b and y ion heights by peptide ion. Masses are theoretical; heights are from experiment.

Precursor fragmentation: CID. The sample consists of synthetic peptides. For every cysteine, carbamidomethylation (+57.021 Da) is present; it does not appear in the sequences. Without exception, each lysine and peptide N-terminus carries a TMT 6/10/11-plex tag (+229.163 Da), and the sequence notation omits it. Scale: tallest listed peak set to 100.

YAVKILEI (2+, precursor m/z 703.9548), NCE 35
393.2336	7	b1
460.8021	28	b4(2+)
464.2707	8	b2
517.3442	37	b5(2+)
563.3391	7	b3
573.8862	61	b6(2+)
638.4075	100	b7(2+)
844.5705	9	y5
920.5970	2	b4
943.6389	6	y6
1014.6760	12	y7
1033.6810	1	b5

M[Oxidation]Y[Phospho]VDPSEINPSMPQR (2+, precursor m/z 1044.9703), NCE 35
377.2056	1	b1
400.2303	8	y3
531.2708	2	y4
620.2353	2	b2
715.3556	18	y6
719.3037	2	b3
829.3985	11	y7
834.3306	55	b4
856.8711	4	y14(2+)
931.3834	1	b5
942.4825	13	y8
1071.5251	2	y9
1147.4580	2	b7
1255.6100	100	y11
1260.5421	4	b8
1370.6368	4	y12
1374.5850	8	b9
1469.7053	1	y13
1689.7103	2	b12
1914.8217	1	b14

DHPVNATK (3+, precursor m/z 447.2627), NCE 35
241.6317	1	b2(2+)
290.1581	7	b3(2+)
331.7054	1	y4(2+)
339.6923	60	b4(2+)
345.1971	3	b1
376.2757	14	y1
396.7137	34	b5(2+)
429.7660	100	y6(2+)
432.2323	19	b6(2+)
477.3234	23	y2
482.2561	57	b2
548.3605	15	y3
662.4034	73	y4
678.3773	6	b4
761.4719	2	y5